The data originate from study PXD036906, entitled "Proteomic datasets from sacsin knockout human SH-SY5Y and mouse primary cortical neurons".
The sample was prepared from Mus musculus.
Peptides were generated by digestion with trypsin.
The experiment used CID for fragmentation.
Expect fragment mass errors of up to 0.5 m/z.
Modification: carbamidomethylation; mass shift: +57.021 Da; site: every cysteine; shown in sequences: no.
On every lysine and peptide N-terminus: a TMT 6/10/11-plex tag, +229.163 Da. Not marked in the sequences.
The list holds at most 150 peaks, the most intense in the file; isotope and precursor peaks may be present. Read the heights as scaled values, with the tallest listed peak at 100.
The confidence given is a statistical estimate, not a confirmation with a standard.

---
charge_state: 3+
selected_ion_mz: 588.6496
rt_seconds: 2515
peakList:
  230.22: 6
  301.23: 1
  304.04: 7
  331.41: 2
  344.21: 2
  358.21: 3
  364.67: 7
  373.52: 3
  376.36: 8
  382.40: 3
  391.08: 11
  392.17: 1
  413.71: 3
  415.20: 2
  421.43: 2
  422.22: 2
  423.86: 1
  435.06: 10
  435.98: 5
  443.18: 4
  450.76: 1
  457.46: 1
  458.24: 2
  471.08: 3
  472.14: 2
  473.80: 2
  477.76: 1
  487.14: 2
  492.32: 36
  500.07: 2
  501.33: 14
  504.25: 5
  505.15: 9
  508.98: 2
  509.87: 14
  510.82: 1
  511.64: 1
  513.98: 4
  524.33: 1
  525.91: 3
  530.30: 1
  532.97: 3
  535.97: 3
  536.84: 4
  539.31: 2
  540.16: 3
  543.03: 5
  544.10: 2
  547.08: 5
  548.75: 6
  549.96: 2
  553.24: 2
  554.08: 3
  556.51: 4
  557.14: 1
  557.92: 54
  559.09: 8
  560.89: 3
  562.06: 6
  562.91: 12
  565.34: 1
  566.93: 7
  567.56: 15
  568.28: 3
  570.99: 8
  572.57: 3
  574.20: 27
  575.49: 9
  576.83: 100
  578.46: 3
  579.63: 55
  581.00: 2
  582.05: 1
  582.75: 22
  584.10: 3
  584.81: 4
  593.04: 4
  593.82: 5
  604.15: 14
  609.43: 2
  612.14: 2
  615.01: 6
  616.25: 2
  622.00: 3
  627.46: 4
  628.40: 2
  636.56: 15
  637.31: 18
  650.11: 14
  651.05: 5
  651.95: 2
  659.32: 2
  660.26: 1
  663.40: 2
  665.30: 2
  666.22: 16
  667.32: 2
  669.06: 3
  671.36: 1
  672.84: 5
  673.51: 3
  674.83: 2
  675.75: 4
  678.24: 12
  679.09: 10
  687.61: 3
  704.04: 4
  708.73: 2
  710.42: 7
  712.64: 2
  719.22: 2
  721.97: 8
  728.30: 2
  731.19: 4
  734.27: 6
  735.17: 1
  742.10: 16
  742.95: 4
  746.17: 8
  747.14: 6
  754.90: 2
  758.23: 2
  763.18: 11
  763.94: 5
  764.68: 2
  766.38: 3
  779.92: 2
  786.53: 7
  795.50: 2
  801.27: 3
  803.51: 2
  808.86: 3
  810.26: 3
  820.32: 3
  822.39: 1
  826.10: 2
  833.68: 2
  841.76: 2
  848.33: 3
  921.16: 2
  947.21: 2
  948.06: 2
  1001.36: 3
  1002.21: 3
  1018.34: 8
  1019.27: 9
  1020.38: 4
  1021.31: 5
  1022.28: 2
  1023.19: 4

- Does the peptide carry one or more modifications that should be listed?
  The answer is no.

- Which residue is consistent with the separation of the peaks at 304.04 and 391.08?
  With a residue mass of 87.03, serine (S) matches the gap of 87.04.

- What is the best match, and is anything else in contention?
  AGLSTSPSAIASTSER
Probability: 99%

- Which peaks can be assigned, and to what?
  {"304.04": "y2", "391.08": "y3", "650.11": "y6", "763.18": "y7", "1018.34": "y10", "509.87": "y10 2+", "604.15": "y12 2+", "471.08": "b3", "659.32": "b5", "501.33": "b9 2+", "557.92": "b10 2+", "637.31": "b12 2+", "678.24": "b13-H2O 2+", "492.32": "b9-H2O 2+ or y4", "746.17": "b6 or y7-NH3", "582.75": "prec-H2O 3+", "392.17": "y3 isotope", "651.05": "y6 isotope"}

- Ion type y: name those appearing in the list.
  y2, y3, y6, y7, y10 and y12.